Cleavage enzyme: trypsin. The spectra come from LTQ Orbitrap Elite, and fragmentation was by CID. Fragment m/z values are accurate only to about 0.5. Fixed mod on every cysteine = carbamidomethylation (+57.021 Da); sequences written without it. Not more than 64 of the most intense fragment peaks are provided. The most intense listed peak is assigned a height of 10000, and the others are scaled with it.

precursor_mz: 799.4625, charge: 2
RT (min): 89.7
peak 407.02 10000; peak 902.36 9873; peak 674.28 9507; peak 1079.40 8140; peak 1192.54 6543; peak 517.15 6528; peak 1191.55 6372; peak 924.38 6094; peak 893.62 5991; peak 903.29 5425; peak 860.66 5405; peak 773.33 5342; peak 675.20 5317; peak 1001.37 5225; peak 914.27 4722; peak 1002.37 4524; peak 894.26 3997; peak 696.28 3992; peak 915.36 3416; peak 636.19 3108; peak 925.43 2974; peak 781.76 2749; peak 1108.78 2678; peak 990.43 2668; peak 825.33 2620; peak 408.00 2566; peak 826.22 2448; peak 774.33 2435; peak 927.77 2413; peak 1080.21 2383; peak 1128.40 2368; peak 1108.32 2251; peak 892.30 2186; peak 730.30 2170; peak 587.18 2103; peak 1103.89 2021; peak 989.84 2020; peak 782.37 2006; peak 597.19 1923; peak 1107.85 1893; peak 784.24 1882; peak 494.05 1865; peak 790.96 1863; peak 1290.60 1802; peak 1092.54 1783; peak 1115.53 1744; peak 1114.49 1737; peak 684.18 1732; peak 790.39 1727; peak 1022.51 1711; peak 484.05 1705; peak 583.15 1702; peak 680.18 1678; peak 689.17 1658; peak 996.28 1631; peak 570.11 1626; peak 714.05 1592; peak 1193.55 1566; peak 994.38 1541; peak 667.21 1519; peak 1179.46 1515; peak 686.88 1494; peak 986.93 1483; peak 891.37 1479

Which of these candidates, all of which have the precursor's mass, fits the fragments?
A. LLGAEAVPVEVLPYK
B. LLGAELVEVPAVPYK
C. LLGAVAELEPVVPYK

The answer is B. How many b and y ions match? 5 for A, 14 for B and 4 for C.

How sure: confident
Labelled peaks:
y_3 407.02
y_3 isotope 408.00
b_5 484.05
b_6 597.19
y_6 674.28
y_6 isotope 675.20
b_7 696.28
y_7 773.33
y_7 isotope 774.33
precursor-H2O++ 790.39
b_8 825.33
y_8 902.36
y_8 isotope 903.29
b_9 924.38
b_9 isotope 925.43
y_9 1001.37
b_11 1092.54
y_10 1114.49
b_12 1191.55